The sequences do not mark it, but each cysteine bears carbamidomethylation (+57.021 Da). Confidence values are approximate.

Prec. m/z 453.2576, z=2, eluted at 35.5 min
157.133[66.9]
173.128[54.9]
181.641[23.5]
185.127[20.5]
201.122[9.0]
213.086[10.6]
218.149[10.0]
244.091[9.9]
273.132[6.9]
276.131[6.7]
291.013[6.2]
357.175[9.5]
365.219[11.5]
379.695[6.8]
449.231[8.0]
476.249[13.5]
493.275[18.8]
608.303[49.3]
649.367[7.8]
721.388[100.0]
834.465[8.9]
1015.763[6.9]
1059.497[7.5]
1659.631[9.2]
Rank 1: ALLDQFAK (confidence 0.99)
Mods: none
Theoretical neutral mass: 904.5018 Da
Intensity explained: 69%
Bonds covered: 6 of 7
Protein match: Succinate--CoA ligase [ADP-forming] subunit alpha, mitochondrial (LSC1, P53598)
Precursor neutral mass: 904.501 Da
Order not shown by the fragments: A7-K8
Fragment matches:
157.133 a2
185.127 b2
201.122 y2-NH3
218.149 y2
244.091 int(DQ)
276.131 int(QF)
357.175 int(LDQ)
365.219 y3
476.249 y4-NH3
493.275 y4
608.303 y5
721.388 y6
834.465 y7

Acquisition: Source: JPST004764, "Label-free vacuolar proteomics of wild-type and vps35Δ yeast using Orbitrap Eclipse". The sample was obtained from Saccharomyces cerevisiae. Recorded for this sample: strain: BY4741; material: isolated vacuoles; genotype: wild type; time: stationary phase. The digestion used trypsin. The peptide ions were fragmented by HCD; the mass spectrometer was Orbitrap Eclipse.